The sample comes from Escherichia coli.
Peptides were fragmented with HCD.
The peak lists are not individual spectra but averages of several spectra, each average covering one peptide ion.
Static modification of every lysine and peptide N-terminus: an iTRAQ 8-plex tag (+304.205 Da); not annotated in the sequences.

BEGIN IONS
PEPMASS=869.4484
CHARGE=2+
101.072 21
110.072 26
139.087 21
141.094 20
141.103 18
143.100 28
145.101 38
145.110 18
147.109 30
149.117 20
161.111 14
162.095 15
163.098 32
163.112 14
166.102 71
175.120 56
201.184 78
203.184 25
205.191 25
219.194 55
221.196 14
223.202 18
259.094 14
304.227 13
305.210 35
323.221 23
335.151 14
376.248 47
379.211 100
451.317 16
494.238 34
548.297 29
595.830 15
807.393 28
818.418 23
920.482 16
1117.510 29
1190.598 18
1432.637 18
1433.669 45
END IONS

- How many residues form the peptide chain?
  13 residues.

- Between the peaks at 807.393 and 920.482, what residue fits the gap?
  Observed difference: 113.089. Matching residue: leucine or isoleucine (L/I). Residue mass: 113.084.

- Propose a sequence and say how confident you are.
  1. AGDMQLPQVN[+0.9840]GFR [confident]

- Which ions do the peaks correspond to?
  y(3) 379.211 | y(1) 175.120 | b(1) 376.248 | tag ion 305.210 | y(4) 494.238 | b(3) 548.297 | b(5) 807.393 | y(7) 818.418 | imm(Q) 101.072 | y(10) 1190.598 | b(6) 920.482

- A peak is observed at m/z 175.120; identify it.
  The peak at m/z 175.120 is the ion y(1), which here means the last residue (R), charge 1+.

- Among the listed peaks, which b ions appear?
  b1, b3, b5 and b6.

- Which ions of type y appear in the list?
  y1, y3, y4, y7 and y10.

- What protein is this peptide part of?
  Copper-exporting P-type ATPase (copA, Q59385), residues 572 to 584.